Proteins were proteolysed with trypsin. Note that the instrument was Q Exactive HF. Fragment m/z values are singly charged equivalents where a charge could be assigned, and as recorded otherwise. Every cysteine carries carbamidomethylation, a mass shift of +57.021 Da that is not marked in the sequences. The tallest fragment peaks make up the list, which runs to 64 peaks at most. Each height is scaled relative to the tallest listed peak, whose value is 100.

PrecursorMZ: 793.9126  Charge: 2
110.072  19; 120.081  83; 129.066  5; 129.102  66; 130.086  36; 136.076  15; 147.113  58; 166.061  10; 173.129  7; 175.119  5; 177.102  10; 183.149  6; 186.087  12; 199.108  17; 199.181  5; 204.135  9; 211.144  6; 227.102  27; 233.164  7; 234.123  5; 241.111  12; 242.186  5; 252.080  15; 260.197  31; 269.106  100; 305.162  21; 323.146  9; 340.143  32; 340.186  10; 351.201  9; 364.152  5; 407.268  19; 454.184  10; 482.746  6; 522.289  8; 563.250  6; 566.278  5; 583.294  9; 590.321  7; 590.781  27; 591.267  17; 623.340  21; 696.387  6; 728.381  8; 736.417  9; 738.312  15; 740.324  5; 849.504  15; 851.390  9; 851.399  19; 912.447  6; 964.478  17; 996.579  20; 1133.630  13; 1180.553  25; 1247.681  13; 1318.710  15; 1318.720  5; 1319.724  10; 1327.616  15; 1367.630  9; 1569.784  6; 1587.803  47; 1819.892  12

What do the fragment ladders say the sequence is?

With m/z 793.9126 and charge 2+, the precursor has a neutral mass of 1585.811 Da.

Stepping through the y ions from the C-terminus, beginning from water plus a proton (19.018):
y1 147.113: +128.095 = K
y2 260.197: +113.084 = L/I
y3 407.268: +147.071 = F
y4 522.289: +115.021 = D
y5 623.340: +101.051 = T
y6 736.417: +113.077 = L/I
y7 849.504: +113.087 = L/I
y8 996.579: +147.075 = F
y9 1133.630: +137.051 = H
y10 1247.681: +114.051 = N
y11 1318.720: +71.039 = A
MH+ - last y ion: 268.10 = a gap consistent with H + M

The b ladder begins at 1.007 (a proton) and is read from the N-terminus:
b2 269.106: +268.099 = a gap consistent with H + M
b3 340.143: +71.037 = A
b4 454.184: +114.041 = N
b6 738.312: +284.128 = a gap consistent with F + H
b7 851.399: +113.087 = L/I
b8 964.478: +113.079 = L/I
b10 1180.553: +216.075 = a gap consistent with D + T, or E + S
b11 1327.616: +147.063 = F
What is left from the last b ion to MH+ less water: 241.19 = a gap consistent with K + L/I

Combined: [gap 268.099]ANHFLLTDFLK. These steps give only the mass of each gap. L is written for L/I.

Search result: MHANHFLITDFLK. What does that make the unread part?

Gap 268.099 -> MH (268.099)
The whole peptide comes to 1585.808 Da, against 1585.811 measured.

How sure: secure
What each peak is: 147.11: y1 +K; 260.20: y2 +L; 407.27: y3 +F; 522.29: y4 +D; 623.34: y5 +T; 736.42: y6 +I; 849.50: y7 +L; 996.58: y8 +F; 1133.63: y9 +H; 1247.68: y10 +N; 1318.72: y11 +A; 728.38: y12++ +H; 269.11: b2 +MH; 340.14: b3 +A; 454.18: b4 +N; 738.31: b6 +HF; 851.40: b7 +L; 964.48: b8 +I; 482.75: b8++; 1180.55: b10 +TD; 590.78: b10++; 1327.62: b11 +F; 129.10: y1-H2O; 130.09: y1-NH3; 242.19: y2-H2O; 241.11: a2; 186.09: int AN; 323.15: int HAN; 364.15: int TDF; 110.07: Imm-H; 120.08: Imm-F